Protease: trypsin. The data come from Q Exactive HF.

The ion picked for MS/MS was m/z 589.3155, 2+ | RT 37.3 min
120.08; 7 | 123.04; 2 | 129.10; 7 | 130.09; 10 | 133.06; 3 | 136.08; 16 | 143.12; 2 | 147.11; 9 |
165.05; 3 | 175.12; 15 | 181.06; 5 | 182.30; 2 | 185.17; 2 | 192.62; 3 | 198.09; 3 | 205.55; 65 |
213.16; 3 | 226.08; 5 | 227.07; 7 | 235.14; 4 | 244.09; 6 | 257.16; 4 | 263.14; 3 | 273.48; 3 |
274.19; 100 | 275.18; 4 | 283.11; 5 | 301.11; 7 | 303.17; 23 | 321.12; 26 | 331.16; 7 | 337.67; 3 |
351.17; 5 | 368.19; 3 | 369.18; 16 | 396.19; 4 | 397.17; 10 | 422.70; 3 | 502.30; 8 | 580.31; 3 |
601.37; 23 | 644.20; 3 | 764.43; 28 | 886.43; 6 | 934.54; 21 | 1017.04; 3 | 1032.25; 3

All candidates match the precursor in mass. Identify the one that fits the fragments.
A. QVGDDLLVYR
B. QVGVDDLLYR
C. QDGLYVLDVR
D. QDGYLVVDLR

C

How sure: 0.99
Fragment assignments: 175.12 y1 +R, 274.19 y2 +V, 502.30 y4 +LD, 601.37 y5 +V, 764.43 y6 +Y, 934.54 y8 +GL, 244.09 b2 +QD, 301.11 b3 +G, 257.16 y2-NH3, 226.08 b2-H2O, 227.07 b2-NH3, 283.11 b3-H2O, 396.19 b4-H2O, 397.17 b4-NH3, 886.43 b8-H2O, 580.31 parent-H2O 2+, 235.14 internal YV-CO, 263.14 internal YV, 136.08 imm. Y